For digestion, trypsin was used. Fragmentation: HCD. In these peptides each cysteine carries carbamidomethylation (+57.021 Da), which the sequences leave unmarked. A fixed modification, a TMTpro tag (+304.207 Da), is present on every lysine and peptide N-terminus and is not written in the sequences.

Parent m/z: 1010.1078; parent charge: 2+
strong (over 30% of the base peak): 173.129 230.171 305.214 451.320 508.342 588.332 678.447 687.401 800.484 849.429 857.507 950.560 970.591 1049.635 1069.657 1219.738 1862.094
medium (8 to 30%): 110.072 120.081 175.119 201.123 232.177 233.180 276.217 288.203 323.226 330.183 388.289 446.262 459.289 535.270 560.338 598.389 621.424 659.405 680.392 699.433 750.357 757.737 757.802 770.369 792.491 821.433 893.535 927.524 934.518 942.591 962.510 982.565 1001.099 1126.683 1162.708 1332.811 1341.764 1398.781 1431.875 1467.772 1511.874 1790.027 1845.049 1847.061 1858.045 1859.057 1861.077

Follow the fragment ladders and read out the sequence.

The precursor appears at m/z 1010.1078 with charge 2+; its neutral mass is 2018.201 Da.

Series: y; read from: C-terminus; start: water plus a proton (19.018):
y1 451.320: +432.302 = K(+304.21)
y2 508.342: +57.022 = G
y3 621.424: +113.082 = L/I
y4 678.447: +57.023 = G
y5 792.491: +114.044 = N
y6 893.535: +101.044 = T
y7 950.560: +57.025 = G
y8 1049.635: +99.075 = V
y9 1162.708: +113.073 = L/I
y10 1219.738: +57.030 = G
y11 1332.811: +113.073 = L/I
y12 1431.875: +99.064 = V
Mass difference, last y ion to MH+: 587.33 = possibly P + W, after taking off the terminal +304.21 (order not shown)

Series: b; read from: N-terminus; start: a proton (1.007):
b2 459.289: +458.282 = possibly G + P, after taking off the terminal +304.21 (order not shown)
b3 588.332: +129.043 = E
b4 687.401: +99.069 = V
b5 800.484: +113.083 = L/I
b6 857.507: +57.023 = G
b7 970.591: +113.084 = L/I
b8 1069.657: +99.066 = V
b9 1126.683: +57.026 = G
b11 1341.764: +215.081 = possibly N + T, or Q + S (order not shown)
b12 1398.781: +57.017 = G
b13 1511.874: +113.093 = L/I
Remainder from the last b ion to MH+ minus water: 489.32 = possibly G + K(+304.21) (order not shown)

From these steps alone: <458.282>EVLGLVGTNGLGK. L stands for leucine or isoleucine, which have the same mass.

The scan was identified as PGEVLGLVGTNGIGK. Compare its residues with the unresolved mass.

458.282: (tmtpro)-PG, 458.281 by calculation
Peptide mass: 2018.202 Da (calculated).

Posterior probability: 99%
What each peak is:
tag ion: 305.214
y1: 451.320
b2: 459.289
y2: 508.342
a3: 560.338
b3: 588.332
y3: 621.424
a4: 659.405
y4: 678.447
b4: 687.401
y5: 792.491
b5: 800.484
b6: 857.507
y6: 893.535
a7: 942.591
y7: 950.560
b7: 970.591
parent-H2O^2: 1001.099
y8: 1049.635
b8: 1069.657
b9: 1126.683
y9: 1162.708
y10: 1219.738
y11: 1332.811
b11: 1341.764
b12: 1398.781
y12: 1431.875
b13: 1511.874